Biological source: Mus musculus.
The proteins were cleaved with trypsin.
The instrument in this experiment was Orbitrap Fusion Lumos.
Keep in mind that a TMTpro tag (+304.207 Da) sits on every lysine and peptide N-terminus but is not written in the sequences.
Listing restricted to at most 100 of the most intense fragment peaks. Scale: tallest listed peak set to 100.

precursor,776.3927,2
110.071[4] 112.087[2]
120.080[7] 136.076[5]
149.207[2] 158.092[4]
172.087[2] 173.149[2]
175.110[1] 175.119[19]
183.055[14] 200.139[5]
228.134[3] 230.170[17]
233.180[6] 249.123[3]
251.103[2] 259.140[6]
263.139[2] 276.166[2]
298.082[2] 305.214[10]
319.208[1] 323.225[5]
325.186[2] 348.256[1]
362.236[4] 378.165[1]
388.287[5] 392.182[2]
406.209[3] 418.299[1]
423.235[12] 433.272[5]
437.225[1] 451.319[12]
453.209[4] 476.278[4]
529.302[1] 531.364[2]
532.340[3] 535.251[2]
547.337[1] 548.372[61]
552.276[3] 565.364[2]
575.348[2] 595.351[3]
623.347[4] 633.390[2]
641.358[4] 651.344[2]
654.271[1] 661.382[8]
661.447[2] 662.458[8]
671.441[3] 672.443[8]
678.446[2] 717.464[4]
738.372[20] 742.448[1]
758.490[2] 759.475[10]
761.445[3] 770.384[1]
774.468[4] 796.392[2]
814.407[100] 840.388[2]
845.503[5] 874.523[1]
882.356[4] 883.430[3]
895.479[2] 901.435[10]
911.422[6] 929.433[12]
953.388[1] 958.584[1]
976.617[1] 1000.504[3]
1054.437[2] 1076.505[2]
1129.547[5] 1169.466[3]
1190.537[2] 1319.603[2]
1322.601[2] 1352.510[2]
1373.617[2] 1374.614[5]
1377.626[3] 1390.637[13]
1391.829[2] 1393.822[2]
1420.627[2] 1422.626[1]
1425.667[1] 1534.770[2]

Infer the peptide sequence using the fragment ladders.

Precursor m/z = 776.3927, charge = 2+, neutral mass = 1550.771 Da.

For the y series, read from the C-terminus and start from water plus a proton (19.018):
y1 175.119: +156.101 = R
y2 276.166: +101.047 = T
y3 423.235: +147.069 = F
y4 552.276: +129.041 = E
y5 651.344: +99.068 = V
y6 814.407: +163.063 = Y
y7 929.433: +115.026 = maybe D
y8 1076.505: +147.072 = F
y9 1190.537: +114.032 = N
Final y -> MH+: 361.24 = G with the terminal +304.21

Reading the b ions from the N-terminus, with a proton (1.007) as the start:
b1 362.236: +361.229 = G with the terminal +304.21
b2 476.278: +114.042 = N
b3 623.347: +147.069 = F
b4 738.372: +115.025 = maybe D
b5 901.435: +163.063 = Y
b6 1000.504: +99.069 = V
b7 1129.547: +129.043 = E
MH+ less water exceeds the last b ion by 404.22, corresponding to a gap that this step does not resolve

From these steps alone: GNF[115.025 Da]YVEFTR.

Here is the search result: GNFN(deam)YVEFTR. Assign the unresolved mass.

115.025: N(deam), 115.027 by calculation
Calculated mass 1550.769 Da; observed 1550.771 Da.

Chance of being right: 0.99
Assigned peaks:
- y1, 175.119
- y2, 276.166
- y3, 423.235
- y4, 552.276
- y5, 651.344
- y6, 814.407
- y7, 929.433
- y8, 1076.505
- y9, 1190.537
- b1, 362.236
- b2, 476.278
- b3, 623.347
- b4, 738.372
- b5, 901.435
- b6, 1000.504
- b7, 1129.547
- y1-NH3, 158.092
- y2-NH3, 259.140
- y3-NH3, 406.209
- y4-NH3, 535.251
- y6-H2O, 796.392
- y7-H2O, 911.422
- b5-H2O, 883.430
- a3, 595.351
- internal FT, 249.123
- internal YV, 263.139
- internal N(deam)YV, 378.165
- internal YVE, 392.182
- Imm-R-NH3, 112.087
- Imm-F, 120.080
- Imm-Y, 136.076
- whole tag, 305.214